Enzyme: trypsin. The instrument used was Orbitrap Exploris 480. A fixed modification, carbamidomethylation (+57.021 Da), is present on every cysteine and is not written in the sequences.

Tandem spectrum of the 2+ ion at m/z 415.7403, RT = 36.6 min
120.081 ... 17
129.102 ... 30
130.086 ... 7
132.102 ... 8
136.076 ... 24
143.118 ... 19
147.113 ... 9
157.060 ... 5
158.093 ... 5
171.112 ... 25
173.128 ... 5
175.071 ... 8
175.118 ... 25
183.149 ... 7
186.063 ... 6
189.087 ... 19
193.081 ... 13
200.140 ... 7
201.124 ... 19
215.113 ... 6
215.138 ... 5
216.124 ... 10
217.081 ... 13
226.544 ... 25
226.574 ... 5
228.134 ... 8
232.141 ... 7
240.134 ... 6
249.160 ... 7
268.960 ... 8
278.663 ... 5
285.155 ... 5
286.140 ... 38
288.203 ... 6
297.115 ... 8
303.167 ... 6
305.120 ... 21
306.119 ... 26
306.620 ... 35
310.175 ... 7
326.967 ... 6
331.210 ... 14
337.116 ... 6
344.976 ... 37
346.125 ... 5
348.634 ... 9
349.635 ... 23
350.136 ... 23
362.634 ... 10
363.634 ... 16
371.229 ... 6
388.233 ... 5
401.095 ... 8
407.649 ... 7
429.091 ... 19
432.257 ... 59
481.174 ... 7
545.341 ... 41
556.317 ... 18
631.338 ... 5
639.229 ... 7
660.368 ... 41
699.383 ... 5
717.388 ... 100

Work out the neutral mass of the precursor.
829.466 Da, where the mass equals 2 times (m/z − 1.00728).

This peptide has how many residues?
Number of residues: 8.

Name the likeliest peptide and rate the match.
LGDITVGR
Match probability: 0.99
Not ruled out: nothing close

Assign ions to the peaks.
717.388 [y7], 432.257 [y4], 545.341 [y5], 660.368 [y6], 286.140 [b3], 171.112 [b2], 175.118 [y1], 143.118 [a2], 331.210 [y3], 232.141 [y2], 371.229 [internal ITVG], 215.113 [y2-NH3], 158.093 [y1-NH3], 699.383 [y7-H2O]